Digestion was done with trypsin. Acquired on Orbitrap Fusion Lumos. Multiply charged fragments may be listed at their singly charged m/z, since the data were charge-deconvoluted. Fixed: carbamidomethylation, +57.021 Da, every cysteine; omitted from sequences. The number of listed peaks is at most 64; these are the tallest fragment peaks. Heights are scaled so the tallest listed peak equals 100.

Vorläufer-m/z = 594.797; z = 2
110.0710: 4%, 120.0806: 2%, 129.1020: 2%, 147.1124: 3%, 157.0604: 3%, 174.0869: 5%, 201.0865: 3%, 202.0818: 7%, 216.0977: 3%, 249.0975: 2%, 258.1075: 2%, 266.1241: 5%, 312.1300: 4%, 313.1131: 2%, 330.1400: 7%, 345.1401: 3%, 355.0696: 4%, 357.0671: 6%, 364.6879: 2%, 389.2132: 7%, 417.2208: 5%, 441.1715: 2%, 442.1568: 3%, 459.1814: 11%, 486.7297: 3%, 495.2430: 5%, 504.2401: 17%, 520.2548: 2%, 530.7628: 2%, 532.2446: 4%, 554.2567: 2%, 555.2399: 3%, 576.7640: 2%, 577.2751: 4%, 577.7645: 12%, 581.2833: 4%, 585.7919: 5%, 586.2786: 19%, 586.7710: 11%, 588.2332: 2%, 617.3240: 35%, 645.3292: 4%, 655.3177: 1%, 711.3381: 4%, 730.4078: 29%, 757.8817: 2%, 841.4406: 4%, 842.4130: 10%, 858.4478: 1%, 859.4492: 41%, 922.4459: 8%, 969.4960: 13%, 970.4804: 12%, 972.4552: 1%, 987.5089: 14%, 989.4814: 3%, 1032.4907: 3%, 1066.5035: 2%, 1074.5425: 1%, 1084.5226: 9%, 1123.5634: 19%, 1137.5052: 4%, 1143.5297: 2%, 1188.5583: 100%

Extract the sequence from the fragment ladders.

Neutral mass 1187.579 Da (precursor m/z 594.797, 2+).

y ions in order from the C-terminus, measured from water plus a proton (19.018):
y1 147.1124: +128.0946 = K
y3 389.2132: +242.1008 = perhaps N + Q (order unknown)
y4 504.2401: +115.0269 = D
y5 617.3240: +113.0839 = L/I
y6 730.4078: +113.0838 = L/I
y7 859.4492: +129.0414 = E
y8 987.5089: +128.0597 = Q
y9 1074.5425: +87.0336 = S
Last y ion to MH+: 114.04 = N

b series, N-terminal end first, starting from the mass of a proton (1.007):
b2 202.0818: +201.0745 = perhaps N + S (order unknown)
b3 330.1400: +128.0582 = Q
b4 459.1814: +129.0414 = E

Result: NSQELLD[242.1008 Da]K, incomplete where a mass is shown. Each L may be isoleucine.

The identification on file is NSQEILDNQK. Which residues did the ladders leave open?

242.1008 = NQ (calculated 242.102)
Peptide mass: 1187.578 Da (calculated).

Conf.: high
Peak labels: 129.1020 y1-H2O+ | 147.1124 y1+ | 174.0869 a2+ | 202.0818 b2+ | 216.0977 SQ internal | 258.1075 QE internal | 312.1300 b3-H2O+ | 313.1131 b3-NH3+ | 330.1400 b3+ | 345.1401 SQE internal | 389.2132 y3+ | 441.1715 b4-H2O+ | 442.1568 b4-NH3+ | 459.1814 b4+ | 504.2401 y4+ | 554.2567 b5-H2O+ | 555.2399 b5-NH3+ | 585.7919 precursor-H2O++ | 586.2786 precursor-NH3++ | 617.3240 y5+ | 730.4078 y6+ | 841.4406 y7-H2O+ | 859.4492 y7+ | 969.4960 y8-H2O+ | 970.4804 y8-NH3+ | 987.5089 y8+ | 1074.5425 y9+